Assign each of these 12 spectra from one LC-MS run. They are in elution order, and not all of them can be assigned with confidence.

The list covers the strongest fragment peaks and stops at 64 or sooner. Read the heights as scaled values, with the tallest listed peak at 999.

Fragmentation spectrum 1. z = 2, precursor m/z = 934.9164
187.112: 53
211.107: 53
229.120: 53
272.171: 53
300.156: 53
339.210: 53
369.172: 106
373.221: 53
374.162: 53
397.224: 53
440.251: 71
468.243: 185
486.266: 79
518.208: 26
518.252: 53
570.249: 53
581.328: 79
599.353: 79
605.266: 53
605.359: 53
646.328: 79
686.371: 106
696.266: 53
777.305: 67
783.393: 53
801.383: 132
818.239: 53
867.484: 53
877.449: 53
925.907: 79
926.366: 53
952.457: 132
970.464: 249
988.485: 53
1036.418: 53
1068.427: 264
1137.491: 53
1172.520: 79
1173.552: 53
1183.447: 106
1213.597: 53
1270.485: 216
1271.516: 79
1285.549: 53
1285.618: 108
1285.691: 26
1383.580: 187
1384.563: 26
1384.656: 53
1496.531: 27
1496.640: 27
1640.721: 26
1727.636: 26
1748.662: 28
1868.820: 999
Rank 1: EVASVISDPASS(ph)SGETPR
Estimated confidence: 0.50
Close rivals: EVASVISDPAS(ph)SSGETPR - 0.35; EVASVISDPASSS(ph)GETPR - 0.10
Fragment annotation for the leading candidate: 211.107 -> b2-H2O+ | 229.120 -> b2+ | 272.171 -> y2+ | 300.156 -> b3+ | 369.172 -> b4-H2O+ | 373.221 -> y3+ | 468.243 -> b5-H2O+ | 581.328 -> b6-H2O+ | 646.328 -> y6+ | 686.371 -> b7+ | 783.393 -> b8-H2O+ | 801.383 -> b8+ | 925.907 -> p-H2O++ | 970.464 -> y10-H3PO4+ | 1068.427 -> y10+ | 1172.520 -> y12-H3PO4+ | 1183.447 -> y11+ | 1270.485 -> y12+ | 1285.618 -> y13-H3PO4+ | 1383.580 -> y13+ | 1384.656 -> y14-H3PO4+ | 1496.640 -> b15+ | 1640.721 -> y16+ | 1868.820 -> p+

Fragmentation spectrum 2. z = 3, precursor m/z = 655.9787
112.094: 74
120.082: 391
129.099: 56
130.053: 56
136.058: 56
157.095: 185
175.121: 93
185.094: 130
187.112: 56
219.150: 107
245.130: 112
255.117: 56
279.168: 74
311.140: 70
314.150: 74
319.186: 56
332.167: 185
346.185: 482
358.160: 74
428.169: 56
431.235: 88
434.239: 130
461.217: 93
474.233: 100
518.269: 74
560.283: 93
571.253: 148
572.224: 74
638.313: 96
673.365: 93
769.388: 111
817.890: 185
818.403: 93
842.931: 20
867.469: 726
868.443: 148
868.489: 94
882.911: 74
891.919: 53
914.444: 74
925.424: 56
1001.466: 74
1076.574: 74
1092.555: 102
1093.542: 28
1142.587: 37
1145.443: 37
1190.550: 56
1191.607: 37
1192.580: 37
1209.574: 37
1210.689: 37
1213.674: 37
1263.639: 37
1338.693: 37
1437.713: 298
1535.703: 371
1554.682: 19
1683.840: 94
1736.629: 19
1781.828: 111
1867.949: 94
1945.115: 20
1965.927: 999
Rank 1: SPFVSNGSRS(ph)PPLVDGNR
Estimated confidence: 0.65
Close rivals: SPFVSNGS(ph)RSPPLVDGNR - 0.20; SPFVS(ph)NGSRSPPLVDGNR - 0.15
Fragment annotation for the leading candidate: 120.082 -> imm(F) | 157.095 -> a2+ | 175.121 -> y1+ | 185.094 -> b2+ | 245.130 -> PF internal | 314.150 -> b3-H2O+ | 332.167 -> b3+ | 346.185 -> y3+ | 431.235 -> b4+ | 434.239 -> y8++ | 461.217 -> y4+ | 518.269 -> b5+ | 560.283 -> y5+ | 673.365 -> y6+ | 817.890 -> y15++ | 867.469 -> y8+ | 882.911 -> y16-NH3++ | 914.444 -> b9-H2O+ | 1001.466 -> b10-H3PO4+ | 1190.550 -> y10+ | 1437.713 -> y14-H3PO4+ | 1535.703 -> y14+ | 1683.840 -> y16-H3PO4+ | 1781.828 -> y16+ | 1965.927 -> p+

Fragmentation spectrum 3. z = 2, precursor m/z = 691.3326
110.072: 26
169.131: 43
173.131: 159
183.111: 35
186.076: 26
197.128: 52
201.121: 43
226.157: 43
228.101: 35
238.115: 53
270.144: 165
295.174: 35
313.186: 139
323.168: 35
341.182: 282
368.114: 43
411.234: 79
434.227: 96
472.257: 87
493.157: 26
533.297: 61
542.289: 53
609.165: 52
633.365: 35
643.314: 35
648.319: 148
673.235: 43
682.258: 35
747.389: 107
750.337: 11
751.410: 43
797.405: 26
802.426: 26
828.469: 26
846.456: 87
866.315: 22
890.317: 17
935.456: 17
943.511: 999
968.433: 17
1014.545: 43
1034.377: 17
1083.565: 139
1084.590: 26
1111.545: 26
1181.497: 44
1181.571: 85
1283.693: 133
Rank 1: SLS(ph)APVVDVSAEK
Estimated confidence: 0.98
Close rivals: none close
Error: -2.3 ppm
Explained intensity: 66%
Fragment annotation: 173.131 -> a2+ | 183.111 -> b2-H2O+ | 197.128 -> PV internal | 201.121 -> b2+ | 270.144 -> b3-H3PO4+ | 341.182 -> b4-H3PO4+ | 434.227 -> y4+ | 472.257 -> y9++ | 533.297 -> y5+ | 542.289 -> y11-H3PO4++ | 648.319 -> y6+ | 747.389 -> y7+ | 846.456 -> y8+ | 943.511 -> y9+ | 1014.545 -> y10+ | 1083.565 -> y11-H3PO4+

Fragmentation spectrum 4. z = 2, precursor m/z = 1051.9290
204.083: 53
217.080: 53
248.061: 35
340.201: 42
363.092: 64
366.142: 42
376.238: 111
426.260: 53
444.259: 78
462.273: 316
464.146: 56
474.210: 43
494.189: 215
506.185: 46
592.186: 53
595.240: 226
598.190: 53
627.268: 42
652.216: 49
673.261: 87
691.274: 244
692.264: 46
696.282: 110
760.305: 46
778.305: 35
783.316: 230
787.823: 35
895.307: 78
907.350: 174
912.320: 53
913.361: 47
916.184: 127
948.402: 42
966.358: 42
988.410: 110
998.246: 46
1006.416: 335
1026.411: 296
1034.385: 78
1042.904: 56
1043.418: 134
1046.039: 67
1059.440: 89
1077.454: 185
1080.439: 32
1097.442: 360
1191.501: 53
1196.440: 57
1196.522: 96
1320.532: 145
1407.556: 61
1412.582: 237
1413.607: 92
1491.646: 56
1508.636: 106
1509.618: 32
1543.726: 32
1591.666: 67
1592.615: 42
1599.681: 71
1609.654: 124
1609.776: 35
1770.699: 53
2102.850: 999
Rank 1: GQM(ox)GDSVSEVANESTTC(cam)SDL
Estimated confidence: 0.99
Close rivals: none close
Error: +0.9 ppm
Explained intensity: 70%
Fragment annotation: 217.080 -> SE internal | 464.146 -> TC(cam)SD internal | 494.189 -> y4+ | 595.240 -> y5+ | 673.261 -> b7-H2O+ | 691.274 -> b7+ | 696.282 -> y6+ | 760.305 -> b8-H2O+ | 778.305 -> b8+ | 783.316 -> y7+ | 907.350 -> b9+ | 988.410 -> b10-H2O+ | 1006.416 -> b10+ | 1026.411 -> y9+ | 1042.904 -> p-H2O++ | 1043.418 -> p-NH3++ | 1059.440 -> b11-H2O+ | 1077.454 -> b11+ | 1097.442 -> y10+ | 1191.501 -> b12+ | 1196.522 -> y11+ | 1320.532 -> b13+ | 1407.556 -> b14+ | 1412.582 -> y13+ | 1508.636 -> b15+ | 1591.666 -> b16-H2O+ | 1592.615 -> b16-NH3+ | 1609.654 -> b16+ | 1770.699 -> y17+ | 2102.850 -> p+

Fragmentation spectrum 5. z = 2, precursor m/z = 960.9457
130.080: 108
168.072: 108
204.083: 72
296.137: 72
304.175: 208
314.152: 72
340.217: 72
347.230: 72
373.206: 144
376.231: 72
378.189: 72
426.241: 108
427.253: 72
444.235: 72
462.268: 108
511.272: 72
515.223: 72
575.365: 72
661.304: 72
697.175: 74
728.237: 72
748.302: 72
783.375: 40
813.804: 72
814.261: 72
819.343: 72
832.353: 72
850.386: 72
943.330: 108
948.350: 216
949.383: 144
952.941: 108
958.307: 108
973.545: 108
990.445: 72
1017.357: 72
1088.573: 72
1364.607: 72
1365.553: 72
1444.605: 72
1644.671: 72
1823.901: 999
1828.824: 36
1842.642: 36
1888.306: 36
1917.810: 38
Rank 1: RFS(ph)AGAYDSPSQNISIK
Estimated confidence: 0.90
Close rivals: none close
Error: -0.5 ppm
Explained intensity: 22%
Fragment annotation: 304.175 -> b2+ | 347.230 -> y3+ | 373.206 -> b3-H3PO4+ | 444.235 -> b4-H3PO4+ | 850.386 -> b8-H3PO4+ | 948.350 -> b8+ | 973.545 -> y9+ | 1088.573 -> y10+ | 1644.671 -> b15-NH3+

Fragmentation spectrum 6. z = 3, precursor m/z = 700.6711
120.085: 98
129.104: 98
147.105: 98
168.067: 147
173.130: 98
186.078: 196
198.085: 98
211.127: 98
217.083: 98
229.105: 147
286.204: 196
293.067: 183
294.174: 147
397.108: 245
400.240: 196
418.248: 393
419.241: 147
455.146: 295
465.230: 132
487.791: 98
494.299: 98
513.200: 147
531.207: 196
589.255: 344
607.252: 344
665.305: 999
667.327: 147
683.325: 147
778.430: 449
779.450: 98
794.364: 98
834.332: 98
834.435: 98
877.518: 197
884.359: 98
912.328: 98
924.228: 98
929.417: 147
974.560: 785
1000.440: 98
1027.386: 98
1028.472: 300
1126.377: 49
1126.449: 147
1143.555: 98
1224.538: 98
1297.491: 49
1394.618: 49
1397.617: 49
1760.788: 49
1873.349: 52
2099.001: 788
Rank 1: RDKDS(ph)ETDVPVGGAVSLFK
Estimated confidence: 0.55
Close rivals: RDKDSET(ph)DVPVGGAVSLFK - 0.35
Fragment annotation for the leading candidate: 129.104 -> y1-H2O+ | 487.791 -> y10++ | 494.299 -> y4+ | 778.430 -> y8+ | 877.518 -> y9+ | 884.359 -> a7+ | 912.328 -> b7+ | 974.560 -> y10+ | 1027.386 -> b8+ | 1028.472 -> b9-H3PO4+ | 1126.449 -> b9+

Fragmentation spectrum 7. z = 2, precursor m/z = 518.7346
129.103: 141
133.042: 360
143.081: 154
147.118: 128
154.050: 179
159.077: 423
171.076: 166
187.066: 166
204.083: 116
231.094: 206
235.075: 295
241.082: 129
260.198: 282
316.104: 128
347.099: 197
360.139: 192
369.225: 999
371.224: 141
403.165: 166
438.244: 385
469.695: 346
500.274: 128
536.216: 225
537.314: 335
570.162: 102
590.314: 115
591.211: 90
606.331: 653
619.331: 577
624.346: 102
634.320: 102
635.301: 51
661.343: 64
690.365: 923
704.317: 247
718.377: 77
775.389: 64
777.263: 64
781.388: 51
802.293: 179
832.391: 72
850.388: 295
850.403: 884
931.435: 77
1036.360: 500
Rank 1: DAC(cam)ATEELK
Estimated confidence: 0.98
Close rivals: none close
Error: +0.4 ppm
Explained intensity: 39%
Fragment annotation: 129.103 -> y1-H2O+ | 133.042 -> imm(C(cam)) | 159.077 -> a2+ | 260.198 -> y2+ | 347.099 -> b3+ | 360.139 -> TEE internal | 371.224 -> y3-H2O+ | 500.274 -> y4-H2O+ | 619.331 -> y5+ | 690.365 -> y6+ | 777.263 -> b7+ | 832.391 -> y7-H2O+ | 850.403 -> y7+

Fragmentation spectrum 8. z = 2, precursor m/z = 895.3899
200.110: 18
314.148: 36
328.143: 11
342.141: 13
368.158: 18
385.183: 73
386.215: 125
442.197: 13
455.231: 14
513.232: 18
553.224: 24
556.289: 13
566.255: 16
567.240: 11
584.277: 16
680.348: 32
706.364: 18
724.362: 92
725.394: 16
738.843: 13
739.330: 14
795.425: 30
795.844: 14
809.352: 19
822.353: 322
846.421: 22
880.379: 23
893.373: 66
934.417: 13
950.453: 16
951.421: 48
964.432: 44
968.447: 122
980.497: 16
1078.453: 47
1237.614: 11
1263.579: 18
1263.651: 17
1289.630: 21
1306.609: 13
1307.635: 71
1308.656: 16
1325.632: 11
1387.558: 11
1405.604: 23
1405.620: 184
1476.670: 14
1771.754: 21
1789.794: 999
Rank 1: AQNAPTENAAPATS(ph)PGGR
Estimated confidence: 0.90
Close rivals: none close
Error: -7.8 ppm
Explained intensity: 81%
Fragment annotation: 314.148 -> b3+ | 368.158 -> b4-NH3+ | 385.183 -> b4+ | 386.215 -> y4+ | 455.231 -> y5-H3PO4+ | 513.232 -> PTENA internal | 556.289 -> y6-H3PO4+ | 566.255 -> b6-NH3+ | 724.362 -> y8-H3PO4+ | 795.425 -> y9-H3PO4+ | 795.844 -> y16++ | 809.352 -> b8-NH3+ | 822.353 -> y8+ | 846.421 -> p-H3PO4++ | 880.379 -> b9-NH3+ | 893.373 -> y9+ | 951.421 -> b10-NH3+ | 964.432 -> y10+ | 968.447 -> b10+ | 980.497 -> y11-H3PO4+ | 1078.453 -> y11+ | 1306.609 -> b14-H3PO4+ | 1307.635 -> y14-H3PO4+ | 1387.558 -> b14-NH3+ | 1405.604 -> y14+ | 1476.670 -> y15+ | 1789.794 -> p+

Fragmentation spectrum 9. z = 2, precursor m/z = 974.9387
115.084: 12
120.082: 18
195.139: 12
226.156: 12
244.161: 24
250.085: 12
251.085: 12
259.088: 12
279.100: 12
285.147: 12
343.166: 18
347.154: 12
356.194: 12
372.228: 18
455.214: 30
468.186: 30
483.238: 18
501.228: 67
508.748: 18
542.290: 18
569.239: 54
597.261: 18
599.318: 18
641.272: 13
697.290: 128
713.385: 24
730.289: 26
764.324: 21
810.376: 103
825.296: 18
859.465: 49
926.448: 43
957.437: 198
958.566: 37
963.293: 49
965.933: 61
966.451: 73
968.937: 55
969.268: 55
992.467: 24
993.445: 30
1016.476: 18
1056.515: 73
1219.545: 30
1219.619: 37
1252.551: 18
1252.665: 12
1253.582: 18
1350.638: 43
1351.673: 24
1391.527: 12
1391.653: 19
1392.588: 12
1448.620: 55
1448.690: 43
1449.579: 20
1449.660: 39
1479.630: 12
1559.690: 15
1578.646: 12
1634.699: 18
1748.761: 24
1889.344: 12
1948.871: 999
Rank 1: SLNGEGGDYVFLGATGS(ph)PK
Estimated confidence: 0.98
Close rivals: none close
Error: +0.7 ppm
Explained intensity: 66%
Fragment annotation: 120.082 -> imm(F) | 226.156 -> y2-H2O+ | 244.161 -> y2+ | 468.186 -> y4+ | 501.228 -> b5+ | 542.290 -> y6-H3PO4+ | 569.239 -> y5+ | 597.261 -> b7-H2O+ | 599.318 -> y7-H3PO4+ | 697.290 -> y7+ | 730.289 -> b8+ | 810.376 -> y8+ | 859.465 -> y9-H3PO4+ | 957.437 -> y9+ | 965.933 -> p-H2O++ | 1056.515 -> y10+ | 1448.620 -> y14+ | 1559.690 -> y15-H2O+ | 1634.699 -> y16+ | 1748.761 -> y17+ | 1948.871 -> p+

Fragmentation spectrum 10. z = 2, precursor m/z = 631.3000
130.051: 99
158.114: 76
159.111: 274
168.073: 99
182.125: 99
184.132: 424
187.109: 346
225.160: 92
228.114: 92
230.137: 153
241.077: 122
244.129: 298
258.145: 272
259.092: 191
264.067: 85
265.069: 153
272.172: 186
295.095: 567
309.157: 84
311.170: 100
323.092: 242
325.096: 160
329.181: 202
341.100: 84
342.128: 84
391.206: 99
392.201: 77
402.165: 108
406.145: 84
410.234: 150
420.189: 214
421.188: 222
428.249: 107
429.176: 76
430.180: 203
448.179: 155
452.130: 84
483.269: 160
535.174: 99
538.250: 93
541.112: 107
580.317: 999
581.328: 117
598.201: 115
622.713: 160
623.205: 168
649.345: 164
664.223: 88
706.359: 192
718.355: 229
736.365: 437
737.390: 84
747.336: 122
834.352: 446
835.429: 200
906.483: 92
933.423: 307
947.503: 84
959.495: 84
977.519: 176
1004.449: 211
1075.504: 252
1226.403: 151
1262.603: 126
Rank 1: SVAAVSS(ph)PPNPR
Estimated confidence: 0.98
Close rivals: none close
Error: -0.7 ppm
Explained intensity: 45%
Fragment annotation: 159.111 -> a2+ | 187.109 -> b2+ | 258.145 -> b3+ | 272.172 -> y2+ | 309.157 -> PPN internal | 311.170 -> b4-H2O+ | 329.181 -> b4+ | 410.234 -> b5-H2O+ | 428.249 -> b5+ | 483.269 -> y4+ | 538.250 -> y10++ | 580.317 -> y5+ | 649.345 -> y6-H3PO4+ | 736.365 -> y7-H3PO4+ | 834.352 -> y7+ | 835.429 -> y8-H3PO4+ | 906.483 -> y9-H3PO4+ | 933.423 -> y8+ | 977.519 -> y10-H3PO4+ | 1004.449 -> y9+ | 1075.504 -> y10+

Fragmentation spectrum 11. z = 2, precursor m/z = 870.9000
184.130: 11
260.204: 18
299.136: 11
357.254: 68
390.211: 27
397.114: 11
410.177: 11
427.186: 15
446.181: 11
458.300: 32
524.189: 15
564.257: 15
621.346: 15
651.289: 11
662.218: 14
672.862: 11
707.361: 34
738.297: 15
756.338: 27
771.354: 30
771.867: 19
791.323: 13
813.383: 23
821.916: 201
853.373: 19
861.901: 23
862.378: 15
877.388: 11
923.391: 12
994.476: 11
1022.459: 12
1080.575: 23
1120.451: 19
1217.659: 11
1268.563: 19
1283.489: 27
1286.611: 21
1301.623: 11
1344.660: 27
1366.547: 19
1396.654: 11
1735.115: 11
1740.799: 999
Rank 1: TQS(ph)GAHSSNAVYTPLK
Estimated confidence: 0.85
Close rivals: T(ph)QSGAHSSNAVYTPLK - 0.10
Error: -1.5 ppm
Explained intensity: 80%
Fragment annotation for the leading candidate: 299.136 -> b3-H3PO4+ | 357.254 -> y3+ | 397.114 -> b3+ | 427.186 -> b5-H3PO4+ | 458.300 -> y4+ | 564.257 -> b6-H3PO4+ | 651.289 -> b7-H3PO4+ | 662.218 -> b6+ | 672.862 -> y13++ | 707.361 -> y14-H3PO4++ | 756.338 -> y14++ | 821.916 -> p-H3PO4++ | 861.901 -> p-H2O++ | 862.378 -> p-NH3++ | 923.391 -> b10-H3PO4+ | 1022.459 -> b11-H3PO4+ | 1120.451 -> b11+ | 1283.489 -> b12+ | 1366.547 -> b13-H2O+ | 1740.799 -> p+

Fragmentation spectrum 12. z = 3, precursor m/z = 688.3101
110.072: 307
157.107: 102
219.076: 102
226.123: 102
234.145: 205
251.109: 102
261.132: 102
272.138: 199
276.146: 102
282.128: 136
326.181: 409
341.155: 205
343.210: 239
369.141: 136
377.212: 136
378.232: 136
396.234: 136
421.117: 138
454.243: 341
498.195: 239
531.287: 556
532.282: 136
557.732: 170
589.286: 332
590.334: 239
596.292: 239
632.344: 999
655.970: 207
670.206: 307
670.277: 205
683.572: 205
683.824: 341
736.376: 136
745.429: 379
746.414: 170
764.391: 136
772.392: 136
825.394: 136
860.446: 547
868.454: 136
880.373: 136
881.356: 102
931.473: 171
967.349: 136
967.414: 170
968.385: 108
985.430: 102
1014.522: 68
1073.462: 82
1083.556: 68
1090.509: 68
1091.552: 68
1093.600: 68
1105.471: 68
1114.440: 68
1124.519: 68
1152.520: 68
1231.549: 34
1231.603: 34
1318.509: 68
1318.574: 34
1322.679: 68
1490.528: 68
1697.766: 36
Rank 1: RDS(ph)LSTSASM(ox)ADLTSTPAR
Estimated confidence: 0.75
Close rivals: RDSLS(ph)TSASM(ox)ADLTSTPAR - 0.10; RDSLSTS(ph)ASM(ox)ADLTSTPAR - 0.05
Fragment annotation for the leading candidate: 272.138 -> b2+ | 326.181 -> y3-NH3+ | 341.155 -> b3-H3PO4+ | 343.210 -> y3+ | 421.117 -> b3-H2O+ | 454.243 -> b4-H3PO4+ | 531.287 -> y5+ | 632.344 -> y6+ | 745.429 -> y7+ | 860.446 -> y8+ | 880.373 -> b8-H2O+ | 881.356 -> b8-NH3+ | 931.473 -> y9+ | 968.385 -> b9-NH3+ | 1014.522 -> y10-CH4SO+ | 1114.440 -> b10-H2O+ | 1318.509 -> b12+

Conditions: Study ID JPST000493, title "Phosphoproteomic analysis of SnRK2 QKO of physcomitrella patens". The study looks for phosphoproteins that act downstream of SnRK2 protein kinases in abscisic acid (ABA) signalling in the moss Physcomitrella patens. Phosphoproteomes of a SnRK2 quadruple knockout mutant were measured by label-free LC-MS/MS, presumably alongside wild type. Experimental condition: organism: Physcomitrella patens. Enzymatic digestion was performed using trypsin. The instrument was TripleTOF 5600.